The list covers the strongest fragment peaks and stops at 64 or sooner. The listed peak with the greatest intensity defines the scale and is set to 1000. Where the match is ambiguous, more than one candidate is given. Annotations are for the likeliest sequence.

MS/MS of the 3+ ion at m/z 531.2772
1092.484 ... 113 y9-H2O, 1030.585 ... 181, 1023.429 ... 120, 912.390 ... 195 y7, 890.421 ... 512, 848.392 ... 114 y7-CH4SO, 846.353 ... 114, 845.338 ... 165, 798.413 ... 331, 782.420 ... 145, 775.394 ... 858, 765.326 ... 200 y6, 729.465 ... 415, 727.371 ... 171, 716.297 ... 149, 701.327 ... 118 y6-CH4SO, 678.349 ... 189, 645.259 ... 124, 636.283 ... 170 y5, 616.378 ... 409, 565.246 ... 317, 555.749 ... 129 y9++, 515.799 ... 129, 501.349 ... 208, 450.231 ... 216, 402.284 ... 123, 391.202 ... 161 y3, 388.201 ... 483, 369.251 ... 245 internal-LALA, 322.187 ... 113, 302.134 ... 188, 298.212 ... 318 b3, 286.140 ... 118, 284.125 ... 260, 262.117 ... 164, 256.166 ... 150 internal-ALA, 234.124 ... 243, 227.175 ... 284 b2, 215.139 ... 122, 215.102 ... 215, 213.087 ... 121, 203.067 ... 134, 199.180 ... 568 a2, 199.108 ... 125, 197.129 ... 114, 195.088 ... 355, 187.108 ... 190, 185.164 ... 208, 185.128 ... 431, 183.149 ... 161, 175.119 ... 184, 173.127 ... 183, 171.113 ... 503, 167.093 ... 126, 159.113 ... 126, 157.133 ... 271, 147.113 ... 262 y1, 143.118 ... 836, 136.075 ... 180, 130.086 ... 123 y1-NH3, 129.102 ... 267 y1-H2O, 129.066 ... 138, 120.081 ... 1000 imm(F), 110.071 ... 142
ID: ILALAPTFEMNPM(+15.99)K
Confidence: 0.90
Alternative assignments: ILALAPTFEM(+15.99)NPMK (0.05)
Same sequence; the site is what is uncertain.
Modified residues: oxidation on M13 | Elemental formula: C72H118N16O20S2 | Monoisotopic mass: 1590.8150 Da | Precursor neutral mass: 1590.810 Da | Residues whose order the peaks leave open: L4-A5, P6-T7, M10-N11, P12-M13

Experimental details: Species in the dataset: Homo sapiens and Mus musculus. Sample conditions: strain: C57BL/6; material: cerebellum; genotype: wild type; extract: whole tissue lysate (8 M urea); method: Orbitrap Exploris 480. The peptides come from proteins digested with trypsin. Acquired with HCD fragmentation.